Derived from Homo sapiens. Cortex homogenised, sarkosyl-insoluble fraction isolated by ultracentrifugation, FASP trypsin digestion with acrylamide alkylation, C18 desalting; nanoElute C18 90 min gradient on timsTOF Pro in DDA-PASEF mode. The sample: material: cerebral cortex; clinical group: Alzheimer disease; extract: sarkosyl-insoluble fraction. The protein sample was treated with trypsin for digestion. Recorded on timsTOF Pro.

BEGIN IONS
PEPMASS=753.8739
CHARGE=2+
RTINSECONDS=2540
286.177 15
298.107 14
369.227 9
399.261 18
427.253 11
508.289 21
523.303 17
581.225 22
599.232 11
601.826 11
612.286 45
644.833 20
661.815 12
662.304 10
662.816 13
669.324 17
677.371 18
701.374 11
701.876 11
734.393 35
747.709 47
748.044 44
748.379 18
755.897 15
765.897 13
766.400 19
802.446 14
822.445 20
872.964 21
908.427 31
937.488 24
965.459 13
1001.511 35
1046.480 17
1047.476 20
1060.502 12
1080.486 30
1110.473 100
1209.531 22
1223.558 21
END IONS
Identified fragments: 369.227 = y3+, 399.261 = a4+, 427.253 = b4+, 523.303 = y5+, 661.815 = y13++, 677.371 = y7+, 734.393 = y8+, 965.459 = y10+, 1080.486 = y11+, 1209.531 = y12+
Match: LALEDGC(pam)GPGPGPPR, 99%
Modifications: propionamide on C7
Formula: C64H103N19O21S
Precursor mass error: +2.4 ppm
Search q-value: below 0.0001
Protein match: E3 ubiquitin-protein ligase TRIM47 (TRIM47, Q96LD4)
Location: 341-355
Organism: Homo sapiens
Stretches of unproven order: L1-A2, G6-C7, P9-G10, P11-G12, P13-R15